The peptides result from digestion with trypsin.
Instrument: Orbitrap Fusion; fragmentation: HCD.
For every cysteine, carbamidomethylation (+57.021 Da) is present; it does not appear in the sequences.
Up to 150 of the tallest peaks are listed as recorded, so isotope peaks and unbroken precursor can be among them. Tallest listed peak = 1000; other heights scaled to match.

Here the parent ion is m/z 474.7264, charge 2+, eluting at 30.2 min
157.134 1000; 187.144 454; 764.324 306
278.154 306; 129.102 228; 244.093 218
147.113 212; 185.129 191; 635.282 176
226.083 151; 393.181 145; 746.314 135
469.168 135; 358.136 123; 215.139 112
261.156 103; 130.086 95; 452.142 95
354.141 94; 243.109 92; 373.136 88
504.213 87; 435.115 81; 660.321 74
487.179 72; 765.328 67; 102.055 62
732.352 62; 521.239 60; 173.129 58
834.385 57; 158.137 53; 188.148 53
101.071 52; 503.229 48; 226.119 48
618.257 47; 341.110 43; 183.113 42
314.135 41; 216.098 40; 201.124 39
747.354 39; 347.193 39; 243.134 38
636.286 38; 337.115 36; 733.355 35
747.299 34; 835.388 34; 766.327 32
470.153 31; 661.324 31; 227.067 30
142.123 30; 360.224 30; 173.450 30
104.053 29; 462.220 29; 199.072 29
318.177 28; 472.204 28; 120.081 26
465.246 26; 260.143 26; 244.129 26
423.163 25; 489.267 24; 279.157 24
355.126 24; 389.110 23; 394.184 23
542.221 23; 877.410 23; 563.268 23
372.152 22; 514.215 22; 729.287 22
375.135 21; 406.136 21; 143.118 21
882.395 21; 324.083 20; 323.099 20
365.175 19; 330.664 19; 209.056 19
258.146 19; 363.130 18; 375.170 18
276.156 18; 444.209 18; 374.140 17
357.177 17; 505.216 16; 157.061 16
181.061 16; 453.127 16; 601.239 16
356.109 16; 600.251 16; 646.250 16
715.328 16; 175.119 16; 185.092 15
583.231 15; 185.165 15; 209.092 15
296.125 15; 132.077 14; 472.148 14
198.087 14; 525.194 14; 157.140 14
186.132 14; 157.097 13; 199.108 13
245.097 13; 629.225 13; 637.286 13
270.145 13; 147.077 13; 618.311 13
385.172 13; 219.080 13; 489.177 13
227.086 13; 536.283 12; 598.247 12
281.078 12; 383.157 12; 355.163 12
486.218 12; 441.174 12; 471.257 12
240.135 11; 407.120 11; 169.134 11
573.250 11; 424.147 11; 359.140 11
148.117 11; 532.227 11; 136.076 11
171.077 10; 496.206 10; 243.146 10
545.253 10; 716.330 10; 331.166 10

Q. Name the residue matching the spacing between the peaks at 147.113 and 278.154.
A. The difference is 131.041, which corresponds to methionine (M), residue mass 131.040.

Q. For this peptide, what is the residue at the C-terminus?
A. Lysine, K.

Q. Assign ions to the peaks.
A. 147.113 [y1]; 278.154 [y2]; 393.181 [y3]; 521.239 [y4]; 635.282 [y5]; 764.324 [y6]; 877.410 [y7]; 185.129 [b2]; 129.102 [y1-H2O]; 130.086 [y1-NH3]; 260.143 [y2-H2O]; 375.170 [y3-H2O]; 503.229 [y4-H2O]; 504.213 [y4-NH3]; 618.257 [y5-NH3]; 746.314 [y6-H2O]; 747.299 [y6-NH3]; 157.134 [a2]; 216.098 [internal-EN-CO]; 226.083 [internal-EN-H2O]; 243.109 [internal-NQ]; 243.134 [internal-LE]; 244.093 [internal-EN]; 354.141 [internal-ENQ-H2O]; 357.177 [internal-LEN]; 358.136 [internal-NQD]; 372.152 [internal-ENQ]; 375.135 [internal-QDM]; 487.179 [internal-ENQD]; 489.177 [internal-NQDM]; 101.071 [imm. Q]; 102.055 [imm. E]; 104.053 [imm. M]; 148.117 [y1 M+1]; 158.137 [a2 M+1]; 186.132 [b2 M+1]; 227.086 [internal-EN-H2O M+1]; 245.097 [internal-EN M+1]; 279.157 [y2 M+1]; 359.140 [internal-NQD M+1]; 394.184 [y3 M+1]; 505.216 [y4-NH3 M+1]; 636.286 [y5 M+1]; 637.286 [y5 M+2]; 765.328 [y6 M+1]; 766.327 [y6 M+2]

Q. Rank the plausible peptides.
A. ALENQDMK
Conf.: 99%
Likely also present: TINEEVNK [z=2] - 215.139 [b2]; 261.156 [y2]; 360.224 [y3]; 489.267 [y4]; 618.311 [y5]; 732.352 [y6]